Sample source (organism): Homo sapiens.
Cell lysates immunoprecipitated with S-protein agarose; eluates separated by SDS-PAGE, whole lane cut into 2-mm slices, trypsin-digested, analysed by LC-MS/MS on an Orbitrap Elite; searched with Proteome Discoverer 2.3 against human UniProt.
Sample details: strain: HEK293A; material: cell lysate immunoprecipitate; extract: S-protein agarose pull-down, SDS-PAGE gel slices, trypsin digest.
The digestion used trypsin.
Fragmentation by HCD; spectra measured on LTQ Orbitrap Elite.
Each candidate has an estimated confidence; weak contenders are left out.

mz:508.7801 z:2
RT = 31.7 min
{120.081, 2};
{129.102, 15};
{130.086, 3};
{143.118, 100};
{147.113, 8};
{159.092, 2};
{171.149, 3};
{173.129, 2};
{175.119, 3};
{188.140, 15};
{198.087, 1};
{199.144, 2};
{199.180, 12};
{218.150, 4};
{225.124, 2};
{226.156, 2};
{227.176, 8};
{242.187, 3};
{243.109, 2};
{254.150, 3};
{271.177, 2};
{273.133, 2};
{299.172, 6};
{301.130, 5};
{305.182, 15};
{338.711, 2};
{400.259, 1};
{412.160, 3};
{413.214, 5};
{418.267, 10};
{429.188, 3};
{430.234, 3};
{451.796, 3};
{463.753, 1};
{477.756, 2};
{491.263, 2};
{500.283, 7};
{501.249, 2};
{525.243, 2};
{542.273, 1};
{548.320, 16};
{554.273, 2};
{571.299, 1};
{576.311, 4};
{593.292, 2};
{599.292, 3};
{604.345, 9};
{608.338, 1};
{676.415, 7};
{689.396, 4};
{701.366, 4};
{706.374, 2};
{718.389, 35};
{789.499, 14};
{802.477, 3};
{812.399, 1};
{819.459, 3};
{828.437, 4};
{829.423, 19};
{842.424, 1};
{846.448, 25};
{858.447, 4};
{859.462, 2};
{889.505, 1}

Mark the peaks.
129.102: y1-H2O, 130.086: y1-NH3, 143.118: a1, 147.113: y1, 159.092: W immonium, 218.150: y2, 243.109: internal QN, 271.177: a2, 273.133: internal NW-CO, 299.172: b2, 301.130: internal NW, 305.182: y3, 400.259: y4-H2O, 413.214: b3, 418.267: y4, 429.188: internal QNW, 501.249: internal NWLS, 542.273: internal QNWL, 571.299: a4, 599.292: b4, 604.345: y5, 701.366: y6-NH3, 718.389: y6, 828.437: y7-H2O, 829.423: y7-NH3, 846.448: y7

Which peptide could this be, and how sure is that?
[Carbamidomethyl]-IQNWLSAK (confidence 0.90)